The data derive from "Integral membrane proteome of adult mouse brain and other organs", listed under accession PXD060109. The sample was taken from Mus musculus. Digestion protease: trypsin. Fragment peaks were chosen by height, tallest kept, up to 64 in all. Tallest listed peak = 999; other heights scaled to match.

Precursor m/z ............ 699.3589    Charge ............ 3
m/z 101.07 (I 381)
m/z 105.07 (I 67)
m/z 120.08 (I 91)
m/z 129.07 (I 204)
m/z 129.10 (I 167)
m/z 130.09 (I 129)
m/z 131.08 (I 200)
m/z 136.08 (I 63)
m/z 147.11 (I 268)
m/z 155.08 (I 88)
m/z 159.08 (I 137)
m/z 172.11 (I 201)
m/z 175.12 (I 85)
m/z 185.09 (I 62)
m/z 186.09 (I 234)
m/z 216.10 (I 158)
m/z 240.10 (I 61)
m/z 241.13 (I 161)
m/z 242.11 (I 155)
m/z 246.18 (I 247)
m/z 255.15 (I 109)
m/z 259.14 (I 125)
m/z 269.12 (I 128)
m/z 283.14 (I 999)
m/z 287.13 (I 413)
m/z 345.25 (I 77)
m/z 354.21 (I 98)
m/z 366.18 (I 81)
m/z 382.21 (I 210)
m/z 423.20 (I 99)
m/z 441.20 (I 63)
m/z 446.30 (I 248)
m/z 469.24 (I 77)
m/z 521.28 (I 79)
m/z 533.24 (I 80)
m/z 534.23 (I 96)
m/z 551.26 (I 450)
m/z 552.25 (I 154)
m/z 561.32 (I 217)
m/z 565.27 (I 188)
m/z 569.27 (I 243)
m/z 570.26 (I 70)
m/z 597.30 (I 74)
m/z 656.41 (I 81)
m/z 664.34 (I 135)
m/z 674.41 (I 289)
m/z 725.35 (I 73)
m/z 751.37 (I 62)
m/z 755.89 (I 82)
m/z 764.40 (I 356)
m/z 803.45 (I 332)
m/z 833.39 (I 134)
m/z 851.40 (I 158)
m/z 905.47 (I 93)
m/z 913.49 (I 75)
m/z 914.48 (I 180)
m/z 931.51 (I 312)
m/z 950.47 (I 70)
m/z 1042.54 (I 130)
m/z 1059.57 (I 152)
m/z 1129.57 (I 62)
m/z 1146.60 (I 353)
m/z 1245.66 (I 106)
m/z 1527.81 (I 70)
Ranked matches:
  GAGTPGQPGQVSQQELDTVVK - 99%
Calculated mass: 2095.0546 Da; Precursor error: +0.1 ppm; Intensity explained: 82%; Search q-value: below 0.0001; From protein: Protein ERGIC-53 (Lman1, Q9D0F3); Protein positions: 382-402; Neutral mass: 2095.055 Da
Explained peaks: 147.11 is y1 +K; 246.18 is y2 +V; 345.25 is y3 +V; 446.30 is y4 +T; 561.32 is y5 +D; 674.41 is y6 +L; 803.45 is y7 +E; 931.51 is y8 +Q; 1059.57 is y9 +Q; 1146.60 is y10 +S; 1245.66 is y11 +V; 1527.81 is y14 +PGQ; 764.40 is y14²⁺; 905.47 is y17²⁺ +PGQ; 129.07 is b2 +GA; 186.09 is b3 +G; 287.13 is b4 +T; 569.27 is b7 +PGQ; 851.40 is b10 +PGQ; 950.47 is b11 +V; 129.10 is y1-H2O; 130.09 is y1-NH3; 913.49 is y8-H2O; 914.48 is y8-NH3; 1042.54 is y9-NH3; 521.28 is y9-H2O²⁺; 1129.57 is y10-NH3; 755.89 is y14-NH3²⁺; 269.12 is b4-H2O; 366.18 is b5-H2O; 423.20 is b6-H2O; 551.26 is b7-H2O; 833.39 is b10-H2O; 101.07 is a2; 259.14 is a4; 131.08 is GT-CO internal; 155.08 is PG internal; 159.08 is GT internal; 216.10 is SQ internal; 283.14 is PGQ internal; 382.21 is PGQV internal; 469.24 is PGQVS internal; 565.27 is PGQPGQ internal; 597.30 is PGQVSQ internal